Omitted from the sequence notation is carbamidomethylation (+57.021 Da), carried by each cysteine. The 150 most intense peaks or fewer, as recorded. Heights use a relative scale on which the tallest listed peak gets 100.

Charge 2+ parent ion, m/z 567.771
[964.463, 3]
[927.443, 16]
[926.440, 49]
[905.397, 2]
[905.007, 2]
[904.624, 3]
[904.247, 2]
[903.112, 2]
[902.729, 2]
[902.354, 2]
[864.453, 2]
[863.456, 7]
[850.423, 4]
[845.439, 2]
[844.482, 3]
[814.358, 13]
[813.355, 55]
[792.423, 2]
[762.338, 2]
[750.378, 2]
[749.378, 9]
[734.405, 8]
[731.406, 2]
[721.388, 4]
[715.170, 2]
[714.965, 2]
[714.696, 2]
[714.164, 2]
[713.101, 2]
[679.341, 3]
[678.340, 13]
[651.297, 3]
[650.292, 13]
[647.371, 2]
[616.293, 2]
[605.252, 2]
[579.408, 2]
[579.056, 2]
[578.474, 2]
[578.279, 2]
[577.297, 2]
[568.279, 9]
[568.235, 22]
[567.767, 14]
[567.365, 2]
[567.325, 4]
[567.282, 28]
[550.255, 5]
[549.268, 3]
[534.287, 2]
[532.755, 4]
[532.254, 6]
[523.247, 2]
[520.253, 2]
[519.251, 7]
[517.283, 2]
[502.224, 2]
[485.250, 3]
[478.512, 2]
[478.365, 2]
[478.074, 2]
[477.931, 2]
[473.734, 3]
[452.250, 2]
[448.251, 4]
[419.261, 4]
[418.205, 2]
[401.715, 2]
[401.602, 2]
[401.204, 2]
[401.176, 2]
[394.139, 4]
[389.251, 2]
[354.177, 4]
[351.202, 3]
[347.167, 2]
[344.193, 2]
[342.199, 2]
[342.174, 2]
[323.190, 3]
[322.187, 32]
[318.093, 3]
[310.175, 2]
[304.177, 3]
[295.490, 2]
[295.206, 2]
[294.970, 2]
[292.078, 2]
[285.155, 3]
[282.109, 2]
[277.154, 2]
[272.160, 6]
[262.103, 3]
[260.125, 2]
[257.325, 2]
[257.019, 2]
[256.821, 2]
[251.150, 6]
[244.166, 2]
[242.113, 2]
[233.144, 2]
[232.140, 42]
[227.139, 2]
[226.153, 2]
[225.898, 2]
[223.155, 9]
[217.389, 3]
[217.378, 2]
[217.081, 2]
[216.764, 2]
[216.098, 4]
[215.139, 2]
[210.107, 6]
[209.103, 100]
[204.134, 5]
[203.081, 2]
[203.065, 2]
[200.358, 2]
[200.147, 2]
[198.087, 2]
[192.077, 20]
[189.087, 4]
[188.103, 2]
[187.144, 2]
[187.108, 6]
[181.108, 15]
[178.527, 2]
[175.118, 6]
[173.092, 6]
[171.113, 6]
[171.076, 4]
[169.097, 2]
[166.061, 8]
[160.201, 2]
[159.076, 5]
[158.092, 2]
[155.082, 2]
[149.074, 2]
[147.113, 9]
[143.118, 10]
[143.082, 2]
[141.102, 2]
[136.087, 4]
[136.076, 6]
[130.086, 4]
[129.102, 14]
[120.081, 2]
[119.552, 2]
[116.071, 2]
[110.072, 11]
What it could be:
- AHIYMTADGR [confident, 99%]
Elemental formula: C48H75N15O15S
Theoretical neutral mass: 1133.5288 Da
Share of listed intensity explained: 52%
Cleavages seen: 9 of 9
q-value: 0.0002
Protein match: aspartate transaminase (A0A0F7SQP0)
Residues: 390-399
Species: Phaffia rhodozyma
Order not fixed by the main ion series: none
Peak assignments:
Imm-H: 110.072
Imm-Y: 136.076
internal-TA-H2O: 155.082
y1-NH3: 158.092
internal-TA: 173.092
y1: 175.118
a2: 181.108
b2: 209.103
b2 isotope: 210.107
internal-HI-CO: 223.155
y2: 232.140
y2 isotope: 233.144
internal-HI: 251.150
internal-IY: 277.154
b3-H2O: 304.177
b3: 322.187
b3 isotope: 323.190
y3: 347.167
y4-NH3: 401.176
y4: 418.205
b4: 485.250
y5-NH3: 502.224
y5: 519.251
y5 isotope: 520.253
y9-H2O++: 523.247
y9++: 532.254
y9++ isotope: 532.755
precursor++: 567.767
b5: 616.293
y6: 650.292
y6 isotope: 651.297
y7: 813.355
y7 isotope: 814.358
y8: 926.440
y8 isotope: 927.443
Likely also present: TGLESLDGSKK/2 at m/z 567.80, with y1 147.113, b2 159.076, b3 272.160, b4 401.204, y4 419.261, y5 534.287, y6 647.371, y7 734.405

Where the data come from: The sample was prepared from Phaffia rhodozyma. The sample: strain: CBS 6938; genotype: wild type; material: cells; time: 12 h culture; extract: K-ε-GG ubiquitin remnant peptide enrichment. Proteins were subjected to digestion with trypsin. Acquired on Q Exactive HF-X with HCD.